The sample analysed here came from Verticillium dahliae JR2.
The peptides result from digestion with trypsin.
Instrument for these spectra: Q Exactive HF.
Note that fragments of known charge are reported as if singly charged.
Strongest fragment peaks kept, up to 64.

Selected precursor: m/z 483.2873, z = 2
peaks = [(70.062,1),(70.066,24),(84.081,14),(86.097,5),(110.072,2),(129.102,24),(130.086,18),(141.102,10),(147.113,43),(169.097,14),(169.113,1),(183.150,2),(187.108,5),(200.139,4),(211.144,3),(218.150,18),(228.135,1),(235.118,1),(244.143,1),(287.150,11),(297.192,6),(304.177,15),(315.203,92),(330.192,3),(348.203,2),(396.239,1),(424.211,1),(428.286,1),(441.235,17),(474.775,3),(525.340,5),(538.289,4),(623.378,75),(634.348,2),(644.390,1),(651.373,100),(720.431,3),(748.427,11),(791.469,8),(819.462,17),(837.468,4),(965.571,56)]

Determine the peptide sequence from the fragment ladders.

A neutral mass of 964.560 Da follows from the precursor at m/z 483.2873 with charge 2+.

y ladder, starting at 19.018 for water plus a proton, read from the C-terminus:
y1 147.113: +128.095 = K
y2 218.150: +71.037 = A
y3 315.203: +97.053 = P
y4 428.286: +113.083 = L/I
y5 525.340: +97.054 = P
Gap from the last y ion to MH+: 440.23 = an unread stretch

For the b series, read from the N-terminus and start from a proton (1.007):
b2 304.177: +303.170 = maybe F + R; order not shown
b3 441.235: +137.058 = H
b4 538.289: +97.054 = P
b5 651.373: +113.084 = L/I
b6 748.427: +97.054 = P
b7 819.462: +71.035 = A
Interval from the last b ion to the full peptide (MH+ less H2O): 128.09 = K

From these steps alone: [303.170]HPLPAK. Mass does not tell L from I, so L stands for either.

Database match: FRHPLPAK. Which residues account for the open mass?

303.170 = FR (calculated 303.170)
The peptide's calculated mass is 964.561 Da.

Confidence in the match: 99%
Peak labels: 70.066 is imm(P) | 84.081 is imm(K-NH3) | 86.097 is imm(L/I) | 110.072 is imm(H) | 129.102 is y1-H2O | 130.086 is y1-NH3 | 141.102 is int. PA-CO | 147.113 is y1 | 169.097 is int. PA | 183.150 is int. PL-CO | 200.139 is y2-H2O | 211.144 is int. PL | 218.150 is y2 | 235.118 is int. HP | 287.150 is b2-NH3 | 297.192 is y3-H2O | 304.177 is b2 | 315.203 is y3 | 348.203 is int. HPL | 424.211 is b3-NH3 | 428.286 is y4 | 441.235 is b3 | 474.775 is precursor-NH3++ | 525.340 is y5 | 538.289 is b4 | 623.378 is a5 | 634.348 is b5-NH3 | 651.373 is b5 | 720.431 is a6 | 748.427 is b6 | 791.469 is a7 | 819.462 is b7 | 965.571 is precursor